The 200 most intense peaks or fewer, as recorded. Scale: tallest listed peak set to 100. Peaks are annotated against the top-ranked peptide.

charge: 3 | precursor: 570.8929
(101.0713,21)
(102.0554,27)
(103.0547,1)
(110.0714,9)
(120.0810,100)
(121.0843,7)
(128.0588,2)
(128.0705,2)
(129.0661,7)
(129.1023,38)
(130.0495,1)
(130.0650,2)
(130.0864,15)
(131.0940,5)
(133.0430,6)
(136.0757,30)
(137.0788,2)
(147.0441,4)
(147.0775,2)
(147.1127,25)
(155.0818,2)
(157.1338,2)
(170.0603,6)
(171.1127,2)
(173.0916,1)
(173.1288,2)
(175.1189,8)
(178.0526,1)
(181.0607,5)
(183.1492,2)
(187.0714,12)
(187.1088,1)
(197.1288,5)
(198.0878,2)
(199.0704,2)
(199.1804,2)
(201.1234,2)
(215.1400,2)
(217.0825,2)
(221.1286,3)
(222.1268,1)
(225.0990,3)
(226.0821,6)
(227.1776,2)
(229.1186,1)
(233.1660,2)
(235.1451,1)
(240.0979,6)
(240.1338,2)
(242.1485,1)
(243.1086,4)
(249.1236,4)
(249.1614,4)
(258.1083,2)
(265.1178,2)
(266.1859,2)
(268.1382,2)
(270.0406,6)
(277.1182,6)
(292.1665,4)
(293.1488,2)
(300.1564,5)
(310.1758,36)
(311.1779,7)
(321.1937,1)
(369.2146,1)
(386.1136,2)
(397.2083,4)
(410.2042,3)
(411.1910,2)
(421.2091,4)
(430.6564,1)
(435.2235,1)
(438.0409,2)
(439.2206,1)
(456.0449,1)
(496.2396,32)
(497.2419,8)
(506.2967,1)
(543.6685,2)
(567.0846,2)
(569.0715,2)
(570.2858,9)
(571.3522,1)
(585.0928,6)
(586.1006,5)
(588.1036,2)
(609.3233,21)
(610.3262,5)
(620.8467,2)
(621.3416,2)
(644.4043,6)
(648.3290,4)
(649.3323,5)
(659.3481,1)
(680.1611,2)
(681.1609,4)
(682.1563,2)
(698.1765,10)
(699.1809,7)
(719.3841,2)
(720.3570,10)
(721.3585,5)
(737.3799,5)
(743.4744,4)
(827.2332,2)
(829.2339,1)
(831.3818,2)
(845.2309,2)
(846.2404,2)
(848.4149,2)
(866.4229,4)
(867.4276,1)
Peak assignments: y(1) +K (147.1127) | y(2) +Y (310.1758) | y(3) +E (439.2206) | y(4) +G (496.2396) | y(5) +L (609.3233) | y(6) +Q (737.3799) | y(7) +E (866.4229) | b(2) +QN (243.1086) | b(4) +C(+57.02)E(+52.91) (585.0928) | b(5) +L (698.1765) | y(1)-H2O (129.1023) | y(1)-NH3 (130.0864) | y(2)-H2O (292.1665) | y(2)-NH3 (293.1488) | y(2)-NH3²⁺ (147.0775) | y(3)-H2O (421.2091) | y(6)-NH3 (720.3570) | y(7)-H2O (848.4149) | b(2)-H2O (225.0990) | b(2)-NH3 (226.0821) | b(3)-NH3 (386.1136) | b(4)-H2O (567.0846) | b(5)-H2O (680.1611) | b(6)-H2O (827.2332) | a(1) (101.0713) | int. LG (171.1127) | int. GE (187.0714) | int. EQ-H2O (240.0979) | int. QL (242.1485) | int. FE-CO (249.1236) | int. EQ (258.1083) | int. FE (277.1182) | int. LGE (300.1564) | Imm-E (102.0554) | Imm-F (120.0810) | Imm-C(cam) (133.0430) | Imm-Y (136.0757) | Imm-F M+1 (121.0843) | Imm-Y M+1 (137.0788) | y(2) M+1 (311.1779) | y(4) M+1 (497.2419) | b(4) M+1 (586.1006) | y(5) M+1 (610.3262) | b(5) M+1 (699.1809) | y(6)-NH3 M+1 (721.3585) | y(7) M+1 (867.4276)
Peptide: QNC(+57.02)ELFEQLGEYK and an iron(III) ion in place of three protons (+52.911 Da), position not fixed by the fragments
P(correct): 0.90
Species: Homo sapiens; Measured neutral mass: 1709.657 Da

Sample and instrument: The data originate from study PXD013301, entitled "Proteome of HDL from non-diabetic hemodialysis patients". The material is from Homo sapiens. Conditions of this sample: material: HDL from plasma; clinical group: healthy control (potential kidney donor). Cleavage enzyme: trypsin. What were the spectra measured on? Q Exactive.